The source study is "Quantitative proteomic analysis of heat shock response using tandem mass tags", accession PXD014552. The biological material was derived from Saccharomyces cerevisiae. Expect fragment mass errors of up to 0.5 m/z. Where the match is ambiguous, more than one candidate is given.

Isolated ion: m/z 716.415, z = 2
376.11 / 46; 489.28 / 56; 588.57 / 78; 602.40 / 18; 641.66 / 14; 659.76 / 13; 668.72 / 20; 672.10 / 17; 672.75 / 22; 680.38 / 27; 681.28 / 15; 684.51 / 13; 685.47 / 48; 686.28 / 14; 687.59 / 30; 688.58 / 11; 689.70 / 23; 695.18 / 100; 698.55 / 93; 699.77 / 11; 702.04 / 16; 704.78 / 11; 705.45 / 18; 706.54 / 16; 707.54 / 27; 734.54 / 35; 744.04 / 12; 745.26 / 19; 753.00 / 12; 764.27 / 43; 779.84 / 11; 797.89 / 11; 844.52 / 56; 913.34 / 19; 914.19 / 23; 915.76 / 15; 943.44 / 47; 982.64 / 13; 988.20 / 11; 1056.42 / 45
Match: [TMT6plex]-TRSRNVLDK[GG], probability 0.55
What each peak is: 376.11 [y2], 489.28 [y3], 588.57 [y4], 707.54 [precursor-H2O^2], 844.52 [b5], 943.44 [b6], 1056.42 [b7]